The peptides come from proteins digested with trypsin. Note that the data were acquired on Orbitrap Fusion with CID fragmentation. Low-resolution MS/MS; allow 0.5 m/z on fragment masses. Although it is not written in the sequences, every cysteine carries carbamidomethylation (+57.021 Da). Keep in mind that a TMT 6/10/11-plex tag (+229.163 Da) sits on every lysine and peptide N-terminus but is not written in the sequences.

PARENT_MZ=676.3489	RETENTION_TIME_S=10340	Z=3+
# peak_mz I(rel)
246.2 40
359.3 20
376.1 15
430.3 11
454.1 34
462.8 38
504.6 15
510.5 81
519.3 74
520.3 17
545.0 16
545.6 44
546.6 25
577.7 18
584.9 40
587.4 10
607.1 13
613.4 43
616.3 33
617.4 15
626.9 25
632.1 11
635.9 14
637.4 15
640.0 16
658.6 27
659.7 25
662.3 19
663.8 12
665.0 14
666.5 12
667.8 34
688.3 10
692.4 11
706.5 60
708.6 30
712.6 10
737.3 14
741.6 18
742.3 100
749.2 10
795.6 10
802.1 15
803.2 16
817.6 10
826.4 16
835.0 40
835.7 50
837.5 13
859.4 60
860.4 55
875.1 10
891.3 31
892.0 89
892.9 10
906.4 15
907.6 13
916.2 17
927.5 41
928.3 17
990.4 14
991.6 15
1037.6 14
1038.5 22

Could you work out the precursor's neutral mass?
From (m/z − 1.00728) × 3 we get 2026.025 Da.

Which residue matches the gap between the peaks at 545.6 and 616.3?
The gap amounts to 70.7; the matching residue is alanine (A) at residue mass 71.0.

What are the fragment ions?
{"742.3": "b12^2+", "859.4": "y8", "706.5": "b11^2+", "545.6": "y4", "613.4": "b9^2+", "927.5": "b15^2+", "835.0": "b13^2+", "584.9": "b8^2+", "246.2": "y2", "616.3": "y5", "891.3": "b14^2+", "359.3": "y3", "617.4": "y5 isotope", "990.4": "y9", "1037.6": "b7", "837.5": "b5", "430.3": "y8^2+ or b2-H2O"}

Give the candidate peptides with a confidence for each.
SMFIESLMGDAAWLAR
ID confidence: firm, 99%

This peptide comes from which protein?
Oligoendopeptidase f (PAPYR_5209, A0ABQ8UMJ6), residues 464 to 479.

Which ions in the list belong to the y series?
y2, y3, y4, y5, y8 and y9.